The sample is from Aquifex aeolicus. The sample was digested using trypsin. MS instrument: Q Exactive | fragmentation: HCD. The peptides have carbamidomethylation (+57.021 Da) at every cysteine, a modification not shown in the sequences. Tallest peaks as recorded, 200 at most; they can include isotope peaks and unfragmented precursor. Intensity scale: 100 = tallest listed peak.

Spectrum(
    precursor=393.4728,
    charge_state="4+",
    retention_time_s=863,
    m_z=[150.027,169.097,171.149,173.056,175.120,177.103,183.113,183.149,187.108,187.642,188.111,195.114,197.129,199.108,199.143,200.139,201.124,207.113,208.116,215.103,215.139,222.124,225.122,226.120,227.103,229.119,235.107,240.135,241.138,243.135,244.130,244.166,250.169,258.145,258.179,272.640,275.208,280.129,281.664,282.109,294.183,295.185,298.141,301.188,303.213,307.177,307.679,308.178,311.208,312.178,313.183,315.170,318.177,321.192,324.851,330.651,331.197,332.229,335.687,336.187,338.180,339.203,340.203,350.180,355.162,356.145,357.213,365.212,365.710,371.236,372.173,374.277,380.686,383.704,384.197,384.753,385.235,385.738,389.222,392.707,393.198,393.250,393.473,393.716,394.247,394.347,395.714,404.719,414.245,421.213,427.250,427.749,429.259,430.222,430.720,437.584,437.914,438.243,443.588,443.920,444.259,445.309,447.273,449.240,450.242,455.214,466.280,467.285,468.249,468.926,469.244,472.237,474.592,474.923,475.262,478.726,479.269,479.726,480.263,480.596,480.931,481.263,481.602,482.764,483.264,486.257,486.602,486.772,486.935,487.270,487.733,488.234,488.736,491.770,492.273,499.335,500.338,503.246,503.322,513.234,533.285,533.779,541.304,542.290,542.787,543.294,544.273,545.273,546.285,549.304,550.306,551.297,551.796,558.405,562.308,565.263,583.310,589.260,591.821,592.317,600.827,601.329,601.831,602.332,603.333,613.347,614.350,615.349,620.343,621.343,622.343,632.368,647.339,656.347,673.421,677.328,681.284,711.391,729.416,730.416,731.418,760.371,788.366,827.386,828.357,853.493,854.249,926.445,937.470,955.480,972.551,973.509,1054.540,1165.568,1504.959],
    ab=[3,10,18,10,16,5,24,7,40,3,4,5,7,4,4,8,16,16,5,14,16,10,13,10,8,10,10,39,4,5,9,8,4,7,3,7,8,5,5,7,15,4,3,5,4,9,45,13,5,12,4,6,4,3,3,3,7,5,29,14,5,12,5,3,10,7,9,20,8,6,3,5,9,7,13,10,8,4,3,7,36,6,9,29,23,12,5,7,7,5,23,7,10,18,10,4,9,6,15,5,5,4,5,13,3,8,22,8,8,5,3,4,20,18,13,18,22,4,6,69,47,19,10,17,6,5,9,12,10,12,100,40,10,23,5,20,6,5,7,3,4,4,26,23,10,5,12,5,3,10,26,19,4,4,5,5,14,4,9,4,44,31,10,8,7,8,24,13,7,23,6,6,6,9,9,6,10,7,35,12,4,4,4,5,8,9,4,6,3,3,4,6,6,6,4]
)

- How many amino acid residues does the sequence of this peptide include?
  13 amino acid residues.

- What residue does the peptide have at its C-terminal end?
  Lysine, symbol K.

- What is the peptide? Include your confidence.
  {"LEKVEDKPEEVKK": 0.99}

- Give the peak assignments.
  275.208 (y2) | 374.277 (y3) | 187.642 (y3^2) | 503.322 (y4) | 632.368 (y5) | 729.416 (y6) | 365.212 (y6^2) | 429.259 (y7^2) | 972.551 (y8) | 486.772 (y8^2) | 324.851 (y8^3) | 551.297 (y9^2) | 600.827 (y10^2) | 443.588 (y11^3) | 486.602 (y12^3) | 243.135 (b2) | 371.236 (b3) | 258.179 (y2-NH3) | 614.350 (y5-H2O) | 307.679 (y5-H2O^2) | 542.290 (y9-H2O^2) | 591.821 (y10-H2O^2) | 225.122 (b2-H2O) | 215.139 (a2) | 389.222 (precursor-NH3^4) | 393.473 (precursor^4) | 339.203 (internal EKV-H2O) | 356.145 (internal PEE) | 357.213 (internal EKV) | 455.214 (internal PEEV) | 486.257 (internal EKVE) | 583.310 (internal PEEVK) | 308.178 (y5-H2O^2 isotope) | 340.203 (internal EKV-H2O isotope) | 365.710 (y6^2 isotope) | 443.920 (y11^3 isotope) | 444.259 (y11^3 2nd isotope) | 486.935 (y12^3 isotope) | 487.270 (y12^3 2nd isotope) | 542.787 (y9-H2O^2 isotope) | 551.796 (y9^2 isotope) | 592.317 (y10-H2O^2 isotope) | 601.329 (y10^2 isotope) | 601.831 (y10^2 2nd isotope) | 602.332 (y10^2 3rd isotope) | 615.349 (y5-H2O isotope) | 730.416 (y6 isotope) | 731.418 (y6 2nd isotope)

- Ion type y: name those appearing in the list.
  y2, y3, y4, y5, y6, y7, y8, y9, y10, y11 and y12.

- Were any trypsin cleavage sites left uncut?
  2 (after K3 and K12).

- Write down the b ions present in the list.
  b2 and b3.